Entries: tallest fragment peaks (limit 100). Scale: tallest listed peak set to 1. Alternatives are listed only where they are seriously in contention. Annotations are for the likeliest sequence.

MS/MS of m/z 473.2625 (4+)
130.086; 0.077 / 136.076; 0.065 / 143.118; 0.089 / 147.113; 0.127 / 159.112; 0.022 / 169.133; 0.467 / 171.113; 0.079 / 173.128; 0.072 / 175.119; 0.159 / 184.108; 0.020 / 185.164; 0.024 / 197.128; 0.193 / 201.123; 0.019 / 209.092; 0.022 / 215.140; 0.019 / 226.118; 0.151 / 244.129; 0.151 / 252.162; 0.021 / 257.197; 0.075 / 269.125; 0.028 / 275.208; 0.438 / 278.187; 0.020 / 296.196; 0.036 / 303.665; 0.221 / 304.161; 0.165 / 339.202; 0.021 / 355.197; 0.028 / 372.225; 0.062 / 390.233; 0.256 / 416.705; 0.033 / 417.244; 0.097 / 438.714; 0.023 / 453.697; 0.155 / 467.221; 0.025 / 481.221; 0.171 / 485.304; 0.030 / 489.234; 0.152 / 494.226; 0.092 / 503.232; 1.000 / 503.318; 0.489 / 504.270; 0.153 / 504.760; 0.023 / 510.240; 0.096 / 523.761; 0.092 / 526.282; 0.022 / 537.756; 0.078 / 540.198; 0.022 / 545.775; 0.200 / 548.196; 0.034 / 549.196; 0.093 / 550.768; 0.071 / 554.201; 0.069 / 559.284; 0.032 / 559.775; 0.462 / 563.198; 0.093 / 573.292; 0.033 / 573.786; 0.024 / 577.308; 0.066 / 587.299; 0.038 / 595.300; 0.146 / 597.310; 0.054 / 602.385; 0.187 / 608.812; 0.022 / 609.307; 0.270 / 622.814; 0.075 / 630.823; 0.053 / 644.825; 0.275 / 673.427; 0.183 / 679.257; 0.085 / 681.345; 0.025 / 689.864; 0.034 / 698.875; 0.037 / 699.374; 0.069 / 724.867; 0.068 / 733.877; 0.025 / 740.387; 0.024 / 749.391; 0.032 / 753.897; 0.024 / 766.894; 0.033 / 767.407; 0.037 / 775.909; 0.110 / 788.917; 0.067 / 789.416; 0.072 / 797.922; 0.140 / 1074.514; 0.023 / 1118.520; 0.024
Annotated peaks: y1 +K 147.113, y2 +K 275.208, y3 +D 390.233, y4 +L 503.318, y4^2 252.162, y5 +V 602.385, y6 +A 673.427, y10^2 577.308, y13^2 +GSV 698.875, y14^2 +T 749.391, y15^2 +P 797.922, b2 +VP 197.128, b3 +V 296.196, b11 1118.520, y1-NH3 130.086, y2-H2O 257.197, y3-H2O 372.225, y4-H2O 485.304, y13-H2O^2 689.864, y14-H2O^2 740.387, y15-H2O^2 788.917, y15-NH3^2 789.416, b3-H2O 278.187, a2 169.133, internal GSV-H2O 226.118, internal GSV 244.129, internal VPTG 355.197
Interpretation: VPVPTGSVTELVAVLDKK plus a calcium ion in place of two protons (+37.947 Da), site not determined (90%)
Protein match: Glyceraldehyde-3-phosphate dehydrogenase (gapC, Q8DVV3)
Location: 237-254
Protein's organism: Streptococcus mutans
Neutral mass: 1889.021 Da

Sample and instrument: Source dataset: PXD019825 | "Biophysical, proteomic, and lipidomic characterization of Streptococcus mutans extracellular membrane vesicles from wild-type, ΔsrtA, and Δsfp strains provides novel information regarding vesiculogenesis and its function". Taxon: Streptococcus mutans serotype C. Sample details: material: cytoplasmic membrane; medium: Terleckyj defined medium; genotype: wild type. Digestion of the proteins employed trypsin. The peptides were measured on Q Exactive HF.